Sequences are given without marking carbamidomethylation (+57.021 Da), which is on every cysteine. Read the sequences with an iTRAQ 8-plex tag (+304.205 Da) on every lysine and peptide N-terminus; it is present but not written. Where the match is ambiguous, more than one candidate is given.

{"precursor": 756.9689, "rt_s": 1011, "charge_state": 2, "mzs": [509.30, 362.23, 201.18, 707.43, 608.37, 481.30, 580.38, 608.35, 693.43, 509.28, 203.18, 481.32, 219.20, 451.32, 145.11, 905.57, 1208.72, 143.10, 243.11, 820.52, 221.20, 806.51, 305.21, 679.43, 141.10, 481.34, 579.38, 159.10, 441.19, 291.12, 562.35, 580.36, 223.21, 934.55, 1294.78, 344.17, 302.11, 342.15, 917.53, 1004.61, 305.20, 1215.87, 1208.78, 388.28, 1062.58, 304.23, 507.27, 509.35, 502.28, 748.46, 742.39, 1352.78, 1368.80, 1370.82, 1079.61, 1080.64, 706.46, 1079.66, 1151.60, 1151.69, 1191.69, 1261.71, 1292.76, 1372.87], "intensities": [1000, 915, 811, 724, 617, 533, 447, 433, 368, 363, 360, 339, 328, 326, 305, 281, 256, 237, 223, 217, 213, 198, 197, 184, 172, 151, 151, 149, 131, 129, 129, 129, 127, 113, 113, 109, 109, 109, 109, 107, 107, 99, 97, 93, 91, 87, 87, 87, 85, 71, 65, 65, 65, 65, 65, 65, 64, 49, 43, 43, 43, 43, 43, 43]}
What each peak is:
451.32,y1
579.38,y2
693.43,y3
806.51,y4
905.57,y5
1151.69,y7
362.23,b1
509.30,b2
608.37,b3
707.43,b4
820.52,b5
562.35,y2-NH3
917.53,b6-NH3
481.32,a2
580.38,a3
748.46,prec-NH3^2
243.11,int. NQ
305.21,whole tag
Top hit: GFVVINQK
Probability correct: 0.99
Modified residues: only the fixed ones
Chemical formula: C56[13C]14H117N17[15N]2O17
Calculated mass: 1511.9285 Da
Explained intensity: 47%
Cleavages seen: 7 of 7
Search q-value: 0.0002
Residues the ladder does not order: none

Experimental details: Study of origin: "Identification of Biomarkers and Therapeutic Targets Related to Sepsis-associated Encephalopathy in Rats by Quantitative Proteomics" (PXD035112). Taxon: Rattus norvegicus. Conditions of this sample: strain: Sprague-Dawley; material: whole brain tissue; time: 24 h after surgery; mixed groups: cecal ligation and puncture sepsis and sham surgery. Peptides were generated by digestion with trypsin. Run on TripleTOF 5600.